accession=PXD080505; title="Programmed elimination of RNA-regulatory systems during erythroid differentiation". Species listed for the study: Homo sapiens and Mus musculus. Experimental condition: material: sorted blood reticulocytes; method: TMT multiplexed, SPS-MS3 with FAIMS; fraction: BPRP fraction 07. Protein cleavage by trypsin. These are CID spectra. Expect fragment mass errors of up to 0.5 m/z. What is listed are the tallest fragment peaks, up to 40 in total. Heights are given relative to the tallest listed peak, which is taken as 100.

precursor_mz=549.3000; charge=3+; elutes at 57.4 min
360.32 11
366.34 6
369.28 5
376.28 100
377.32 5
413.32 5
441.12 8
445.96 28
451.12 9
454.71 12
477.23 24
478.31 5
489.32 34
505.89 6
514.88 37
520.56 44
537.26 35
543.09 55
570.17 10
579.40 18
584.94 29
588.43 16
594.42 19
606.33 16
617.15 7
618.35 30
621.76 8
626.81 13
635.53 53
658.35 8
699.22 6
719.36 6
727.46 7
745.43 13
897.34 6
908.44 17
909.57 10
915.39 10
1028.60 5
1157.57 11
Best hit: EDDVGTGAGLLEIK[+229.1629]
Confidence in the match: 0.99
Other possibilities: none
PTMs: a TMT 6/10/11-plex tag on K14
Molecular formula: C68[13C]4H121N16[15N]O26
Calculated mass: 1644.8773 Da
Share of listed intensity explained: 45%
Backbone bonds with an ion: 7 of 13
Precursor neutral mass: 1644.878 Da
Peak identities: y1 at 376.28, y2 at 489.32, y3 at 618.35, y4++ at 366.34, y10++ at 594.42, b6 at 617.15, b8 at 745.43, b10 at 915.39, b11 at 1028.60, b11++ at 514.88, b12 at 1157.57, b12++ at 579.40, b4-H2O at 441.12, b10-H2O at 897.34, b11-H2O++ at 505.89, b12-H2O++ at 570.17, b13-H2O++ at 626.81, y1 13C at 377.32